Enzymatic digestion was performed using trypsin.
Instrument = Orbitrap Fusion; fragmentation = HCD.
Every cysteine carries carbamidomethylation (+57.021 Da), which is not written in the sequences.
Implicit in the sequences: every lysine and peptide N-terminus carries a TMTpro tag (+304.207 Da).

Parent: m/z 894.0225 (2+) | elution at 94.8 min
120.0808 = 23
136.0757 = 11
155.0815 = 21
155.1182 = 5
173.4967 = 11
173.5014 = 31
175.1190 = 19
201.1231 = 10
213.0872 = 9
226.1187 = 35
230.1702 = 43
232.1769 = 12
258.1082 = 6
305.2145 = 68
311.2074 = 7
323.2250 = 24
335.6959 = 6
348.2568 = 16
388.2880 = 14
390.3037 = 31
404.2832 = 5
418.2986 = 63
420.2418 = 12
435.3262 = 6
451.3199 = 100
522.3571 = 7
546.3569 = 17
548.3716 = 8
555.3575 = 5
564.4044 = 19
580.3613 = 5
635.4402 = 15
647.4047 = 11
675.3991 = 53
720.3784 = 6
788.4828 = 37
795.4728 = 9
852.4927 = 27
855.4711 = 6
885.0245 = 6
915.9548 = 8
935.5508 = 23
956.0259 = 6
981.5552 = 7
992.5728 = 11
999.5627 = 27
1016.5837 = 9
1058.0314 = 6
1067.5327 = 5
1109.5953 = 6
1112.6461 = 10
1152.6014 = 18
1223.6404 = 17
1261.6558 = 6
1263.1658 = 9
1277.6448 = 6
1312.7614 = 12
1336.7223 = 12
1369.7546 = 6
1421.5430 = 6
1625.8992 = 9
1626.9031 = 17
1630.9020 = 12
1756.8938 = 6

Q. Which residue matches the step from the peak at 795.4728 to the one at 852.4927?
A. Gap of 57.0199 observed, consistent with residue mass 57.0215 for glycine (G).

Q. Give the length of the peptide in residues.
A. It contains 10 residues.

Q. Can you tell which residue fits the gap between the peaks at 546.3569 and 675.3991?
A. A gap of 129.0422 fits glutamate (E), residue mass 129.0426.

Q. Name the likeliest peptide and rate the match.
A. LQELFGCAIK
Probability correct: 99%
Close rivals: n/a

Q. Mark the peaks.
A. 120.0808 [Imm-F] | 258.1082 [internal-QE] | 305.2145 [cleaved tag] | 390.3037 [a1] | 418.2986 [b1] | 451.3199 [y1] | 546.3569 [b2] | 564.4044 [y2] | 635.4402 [y3] | 647.4047 [a3] | 675.3991 [b3] | 788.4828 [b4] | 795.4728 [y4] | 852.4927 [y5] | 885.0245 [prec-H2O++] | 935.5508 [b5] | 992.5728 [b6] | 999.5627 [y6] | 1112.6461 [y7] | 1152.6014 [b7] | 1223.6404 [b8] | 1336.7223 [b9] | 1369.7546 [y9]

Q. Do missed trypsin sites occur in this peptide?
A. Missed sites: 0.

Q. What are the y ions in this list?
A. y1, y2, y3, y4, y5, y6, y7 and y9.

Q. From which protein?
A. Arginine--tRNA ligase, cytoplasmic (Rars1, P40329), residues 80 to 89 (other genes whose proteins hold it: 1).